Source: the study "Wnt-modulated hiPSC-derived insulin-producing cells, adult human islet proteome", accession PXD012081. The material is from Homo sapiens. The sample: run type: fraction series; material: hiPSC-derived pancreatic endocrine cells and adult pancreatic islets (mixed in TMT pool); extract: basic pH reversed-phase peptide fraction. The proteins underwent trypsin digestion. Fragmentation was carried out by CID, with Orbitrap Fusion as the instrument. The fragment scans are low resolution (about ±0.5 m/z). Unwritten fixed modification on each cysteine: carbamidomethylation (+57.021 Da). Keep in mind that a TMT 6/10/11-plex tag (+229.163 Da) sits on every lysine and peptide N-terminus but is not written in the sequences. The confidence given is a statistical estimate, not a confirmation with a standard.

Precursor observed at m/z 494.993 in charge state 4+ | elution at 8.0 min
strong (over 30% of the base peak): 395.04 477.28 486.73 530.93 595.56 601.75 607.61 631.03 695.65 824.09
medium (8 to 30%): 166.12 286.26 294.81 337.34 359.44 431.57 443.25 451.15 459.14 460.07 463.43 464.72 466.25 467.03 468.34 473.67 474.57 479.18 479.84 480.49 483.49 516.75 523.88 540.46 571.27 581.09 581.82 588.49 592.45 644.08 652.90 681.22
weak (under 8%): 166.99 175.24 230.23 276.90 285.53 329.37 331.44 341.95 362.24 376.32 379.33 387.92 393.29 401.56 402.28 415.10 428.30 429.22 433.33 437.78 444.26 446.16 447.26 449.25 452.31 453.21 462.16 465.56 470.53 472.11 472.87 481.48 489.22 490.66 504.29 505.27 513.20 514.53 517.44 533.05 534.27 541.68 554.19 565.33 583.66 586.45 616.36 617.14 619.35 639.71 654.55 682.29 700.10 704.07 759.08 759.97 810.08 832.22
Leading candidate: ESAREEEEAEQERR 0.99
Elemental formula: C75[13C]4H130N25[15N]O33; Calculated mass: 1975.9398 Da; From protein: Neurosecretory protein VGF (VGF, O15240); Neutral mass: 1975.943 Da
Fragment annotation: b(8)^2+ (595.56), b(10)^2+ (695.65), b(12)^2+ (824.09), y(6)^2+ (395.04), b(9)^2+ (631.03), b(7)^2+ (530.93), b(13)^3+ (601.75), y(4)^2+ (294.81), y(4) or y(9)^2+ (588.49), y(10)^2+ (652.90), y(8)^2+ (523.88), b(1) or y(5)^2+ (359.44), b(4)^2+ (337.34), y(1) (175.24), b(3) (517.44)